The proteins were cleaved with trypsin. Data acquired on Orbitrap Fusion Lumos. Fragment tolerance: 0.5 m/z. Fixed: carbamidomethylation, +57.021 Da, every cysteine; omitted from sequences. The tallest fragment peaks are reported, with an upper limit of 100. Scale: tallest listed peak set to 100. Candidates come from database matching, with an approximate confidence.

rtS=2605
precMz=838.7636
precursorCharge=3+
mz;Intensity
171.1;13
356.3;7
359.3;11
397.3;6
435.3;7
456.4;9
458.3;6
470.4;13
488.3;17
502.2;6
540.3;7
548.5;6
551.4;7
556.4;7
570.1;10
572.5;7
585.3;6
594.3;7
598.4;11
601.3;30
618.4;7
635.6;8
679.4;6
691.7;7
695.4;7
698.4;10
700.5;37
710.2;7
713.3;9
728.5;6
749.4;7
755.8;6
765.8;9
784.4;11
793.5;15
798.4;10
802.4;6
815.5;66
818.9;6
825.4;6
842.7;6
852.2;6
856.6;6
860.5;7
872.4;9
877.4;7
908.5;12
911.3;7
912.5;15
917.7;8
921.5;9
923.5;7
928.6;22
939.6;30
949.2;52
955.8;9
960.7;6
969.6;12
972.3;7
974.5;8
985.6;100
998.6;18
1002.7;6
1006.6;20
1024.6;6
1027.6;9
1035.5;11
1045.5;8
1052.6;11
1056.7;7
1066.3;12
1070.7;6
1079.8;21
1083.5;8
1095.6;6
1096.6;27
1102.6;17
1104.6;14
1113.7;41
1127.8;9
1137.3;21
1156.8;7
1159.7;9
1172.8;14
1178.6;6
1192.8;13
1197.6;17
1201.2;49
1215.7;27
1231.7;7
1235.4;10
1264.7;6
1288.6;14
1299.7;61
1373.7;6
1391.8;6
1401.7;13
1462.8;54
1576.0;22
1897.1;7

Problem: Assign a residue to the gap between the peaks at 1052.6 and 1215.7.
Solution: A residue mass of 163.1, that of tyrosine (Y), matches the observed gap of 163.1.

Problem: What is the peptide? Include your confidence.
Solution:
1) IGANFDPSHLYWQGIDVIEAIR - almost certain

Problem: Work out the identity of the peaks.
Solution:
b2 171.1
b4 356.3
y3 359.3
y4-H2O or b9^2 470.4
y4 488.3
y5 or b6-NH3 601.3
b6 618.4
b7-NH3 698.4
y6 700.5
b13^2 765.8
b8-H2O 784.4
y7-NH3 798.4
b8 802.4
y7 815.5
b9-H2O 921.5
y8 928.6
b9 939.6
y16^2 949.2
y9 985.6
y17^2 1006.6
a10 1024.6
b10-NH3 1035.5
b10 1052.6
y10-H2O 1095.6
y10-NH3 1096.6
y10 1113.7
y19^2 1137.3
y20^2 1172.8
b11-H2O 1197.6
y21^2 1201.2
b11 1215.7
y11 1299.7
b12 1401.7
y12 1462.8
y13 1576.0
y16 1897.1

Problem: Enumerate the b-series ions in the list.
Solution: b2, b4, b6, b8, b9, b10, b11, b12 and b13.

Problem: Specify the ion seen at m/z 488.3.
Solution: m/z 488.3 is identified as y4, representing the last 4 residues (EAIR), charge 1+.

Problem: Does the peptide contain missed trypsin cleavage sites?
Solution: Count: 0.